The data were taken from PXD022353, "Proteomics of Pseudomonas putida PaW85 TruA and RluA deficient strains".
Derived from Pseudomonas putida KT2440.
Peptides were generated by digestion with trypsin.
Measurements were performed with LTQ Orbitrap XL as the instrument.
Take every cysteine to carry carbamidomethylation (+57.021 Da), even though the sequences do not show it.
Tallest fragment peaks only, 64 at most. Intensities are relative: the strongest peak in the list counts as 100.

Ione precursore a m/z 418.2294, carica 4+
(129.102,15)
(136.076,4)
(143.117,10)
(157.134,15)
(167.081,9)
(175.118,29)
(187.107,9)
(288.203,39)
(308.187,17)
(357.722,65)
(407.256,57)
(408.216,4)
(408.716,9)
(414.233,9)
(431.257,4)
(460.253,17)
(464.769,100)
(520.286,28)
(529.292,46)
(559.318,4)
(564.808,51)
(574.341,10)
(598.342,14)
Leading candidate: DKGLQAEDVVAVNRR 99%
Chemical formula: C69H120N24O24
Matched intensity: 73%
Bonds covered: 8 of 14
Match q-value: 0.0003
Protein's organism: Pseudomonas putida
Neutral mass: 1668.888 Da
Order not shown by the fragments: D1-L4, A11-R14
Assignments: 175.118 y1; 308.187 y5(2+); 357.722 y6(2+); 407.256 y7(2+); 414.233 b4; 464.769 y8(2+); 520.286 y9-H2O(2+); 529.292 y9(2+); 564.808 y10(2+); 598.342 y5-NH3